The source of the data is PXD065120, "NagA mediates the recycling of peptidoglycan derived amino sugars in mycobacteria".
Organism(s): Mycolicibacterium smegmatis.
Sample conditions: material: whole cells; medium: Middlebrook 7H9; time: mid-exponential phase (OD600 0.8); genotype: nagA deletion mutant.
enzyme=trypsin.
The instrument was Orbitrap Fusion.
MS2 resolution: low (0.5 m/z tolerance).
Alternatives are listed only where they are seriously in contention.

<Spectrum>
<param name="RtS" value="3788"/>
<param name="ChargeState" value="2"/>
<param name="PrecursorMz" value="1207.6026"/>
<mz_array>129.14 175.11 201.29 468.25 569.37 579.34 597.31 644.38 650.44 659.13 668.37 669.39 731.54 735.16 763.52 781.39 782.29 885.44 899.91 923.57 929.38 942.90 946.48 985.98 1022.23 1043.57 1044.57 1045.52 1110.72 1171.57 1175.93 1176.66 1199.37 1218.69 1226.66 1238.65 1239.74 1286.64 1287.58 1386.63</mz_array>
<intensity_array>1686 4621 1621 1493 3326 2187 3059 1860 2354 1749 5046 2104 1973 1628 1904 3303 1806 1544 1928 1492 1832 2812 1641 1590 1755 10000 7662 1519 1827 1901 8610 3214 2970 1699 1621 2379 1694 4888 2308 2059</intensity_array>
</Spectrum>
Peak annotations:
175.11 y1 +R
644.38 y6
731.54 y7 +S
946.48 y9 +NT
1043.57 y10 +P
1286.64 y13 +GSV
201.29 b2 +TV
597.31 b6
668.37 b7 +A
781.39 b8 +L
579.34 b6-H2O
650.44 b7-H2O
763.52 b8-H2O
569.37 y5-H2O or a6
735.16 b15(2+) or y15-H2O(2+)
1199.37 precursor-NH3(2+)
669.39 b7 M+1
782.29 b8 M+1
1044.57 y10 M+1
1287.58 y13 M+1
Best candidate: TVDGSHALM[+15.9949]TVGSVPNTSGLGLER, 90%
PTMs: oxidation on M9; Backbone bonds with an ion: 10 of 23; Source protein: NAD(P)H dehydrogenase (quinone) (MSMEG_1735, A0QT69); Protein positions: 265-288